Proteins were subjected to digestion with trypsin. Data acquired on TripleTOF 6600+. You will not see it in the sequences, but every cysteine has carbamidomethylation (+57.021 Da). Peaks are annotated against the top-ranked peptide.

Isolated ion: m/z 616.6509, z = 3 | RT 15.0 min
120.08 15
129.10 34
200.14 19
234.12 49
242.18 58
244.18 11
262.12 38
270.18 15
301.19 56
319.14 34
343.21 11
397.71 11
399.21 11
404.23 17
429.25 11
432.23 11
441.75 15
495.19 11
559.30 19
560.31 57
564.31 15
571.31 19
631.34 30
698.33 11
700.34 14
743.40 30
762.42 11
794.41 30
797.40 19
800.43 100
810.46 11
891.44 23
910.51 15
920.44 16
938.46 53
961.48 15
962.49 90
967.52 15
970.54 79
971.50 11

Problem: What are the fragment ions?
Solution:
560.31 → y5
631.34 → y6
794.41 → y7
397.71 → y7^2+
938.46 → y9
571.31 → b5
700.34 → b6
797.40 → b7
399.21 → b7^2+
967.52 → b9
129.10 → y1-H2O
920.44 → y9-H2O

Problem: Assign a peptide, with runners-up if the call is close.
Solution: VDKVEEPLGSYAPNTTK 0.99

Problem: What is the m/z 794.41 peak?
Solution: m/z 794.41 is due to y7, that is, the last 7 residues (YAPNTTK), charge 1+.

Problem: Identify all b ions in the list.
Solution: b5, b6, b7 and b9.